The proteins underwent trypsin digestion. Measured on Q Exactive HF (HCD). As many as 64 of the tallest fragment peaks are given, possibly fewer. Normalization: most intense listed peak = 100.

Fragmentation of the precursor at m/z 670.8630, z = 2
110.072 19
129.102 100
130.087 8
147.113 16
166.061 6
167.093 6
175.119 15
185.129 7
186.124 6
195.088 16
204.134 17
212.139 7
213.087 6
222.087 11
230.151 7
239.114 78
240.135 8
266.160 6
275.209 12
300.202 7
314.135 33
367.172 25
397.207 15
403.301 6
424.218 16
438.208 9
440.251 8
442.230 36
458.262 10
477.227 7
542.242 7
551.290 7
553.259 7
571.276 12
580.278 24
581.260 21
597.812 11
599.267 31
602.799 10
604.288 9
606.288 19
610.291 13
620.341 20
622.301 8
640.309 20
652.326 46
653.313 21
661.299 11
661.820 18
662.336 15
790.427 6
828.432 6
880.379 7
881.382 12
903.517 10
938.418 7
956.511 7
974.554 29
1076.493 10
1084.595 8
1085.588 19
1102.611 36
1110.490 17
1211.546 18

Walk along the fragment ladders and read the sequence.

Precursor m/z 670.8630, charge 2+, neutral mass 1339.711 Da.

y series (read from the C-terminus; start 19.018, water plus a proton):
y1 147.113: +128.095 = K
y2 275.209: +128.096 = K
y3 403.301: +128.092 = K
y? 790.427: +387.126 = a stretch that the mass alone does not identify
y? 903.517: +113.090 = L/I
y? 974.554: +71.037 = A
y? 1102.611: +128.057 = Q
From: last y ion; to: whole peptide (MH+); difference: 238.11 = a mass that would fit H + T

We read the b series from the N-terminus, starting from a proton (1.007):
b2 239.114: +238.107 = a mass that would fit H + T
b3 367.172: +128.058 = Q
b4 438.208: +71.036 = A
b5 551.290: +113.082 = L/I
b? 938.418: +387.128 = a stretch that the mass alone does not identify
From: last b ion; to: whole peptide (MH+ - H2O); difference: 384.29 = a stretch that the mass alone does not identify

Partial sequence: <238.107>QAL<387.128>KKK. Mass does not tell L from I, so L stands for either.

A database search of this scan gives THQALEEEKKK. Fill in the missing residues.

TH accounts for the 238.107 gap (calc. 238.107).
EEE accounts for the 387.128 gap (calc. 387.128).
Total: 1339.710 Da calculated, 1339.711 Da from the precursor.

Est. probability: 0.99
Annotated peaks:
129.102,y1-H2O
239.114,b2
1102.611,y9
442.230,internal-QALE
974.554,y8
367.172,b3
620.341,y10++
1085.588,y9-NH3
110.072,imm H
147.113,y1
662.336,p-NH3++
275.209,y2
597.812,b10++
903.517,y7
438.208,b4
1084.595,y9-H2O
130.087,y1-NH3
938.418,b8
551.290,b5
403.301,y3
790.427,y6